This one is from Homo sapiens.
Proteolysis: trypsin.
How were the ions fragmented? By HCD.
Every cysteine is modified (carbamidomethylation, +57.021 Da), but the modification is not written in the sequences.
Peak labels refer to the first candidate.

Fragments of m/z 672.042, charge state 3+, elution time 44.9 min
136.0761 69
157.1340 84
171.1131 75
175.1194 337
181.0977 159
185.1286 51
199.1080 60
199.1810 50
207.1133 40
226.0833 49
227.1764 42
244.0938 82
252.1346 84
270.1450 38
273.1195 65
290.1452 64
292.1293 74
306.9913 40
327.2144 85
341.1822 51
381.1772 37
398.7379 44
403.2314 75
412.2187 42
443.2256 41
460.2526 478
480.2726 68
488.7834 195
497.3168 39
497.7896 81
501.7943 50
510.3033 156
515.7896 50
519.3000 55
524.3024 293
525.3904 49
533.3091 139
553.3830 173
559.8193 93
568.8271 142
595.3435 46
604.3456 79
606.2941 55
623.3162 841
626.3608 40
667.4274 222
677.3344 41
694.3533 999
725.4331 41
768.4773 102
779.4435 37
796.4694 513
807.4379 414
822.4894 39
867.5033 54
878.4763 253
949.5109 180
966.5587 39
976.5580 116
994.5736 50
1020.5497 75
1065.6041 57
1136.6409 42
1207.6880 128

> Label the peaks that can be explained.
175.1194 y1 +R; 290.1452 y2 +D; 403.2314 y3 +L; 460.2526 y4 +G; 623.3162 y5 +Y; 694.3533 y6 +A; 807.4379 y7 +I; 878.4763 y8 +A; 949.5109 y9 +A; 1020.5497 y10 +A; 1065.6041 b10; 1136.6409 b11 +A; 273.1195 y2-NH3; 443.2256 y4-NH3; 606.2941 y5-NH3; 976.5580 b9-H2O; 157.1340 internal AI-CO; 171.1131 internal GL; 185.1286 internal AI; 199.1810 internal II-CO; 226.0833 internal NE-H2O; 227.1764 internal II; 244.0938 internal NE; 292.1293 internal AYG; 136.0761 Imm-Y

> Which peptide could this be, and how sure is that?
[Carbamyl]-VLPIINEATAAAIAYGLDR [secure, 99%]

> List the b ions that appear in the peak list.
b10 and b11.

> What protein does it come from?
Putative heat shock 70 kDa protein 7 (HSPA7, P48741), residues 171 to 189.

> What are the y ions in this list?
y1, y2, y3, y4, y5, y6, y7, y8, y9 and y10.

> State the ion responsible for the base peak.
The peak at m/z 694.3533 comes from y6, that is, the last 6 residues (AYGLDR), charge 1+.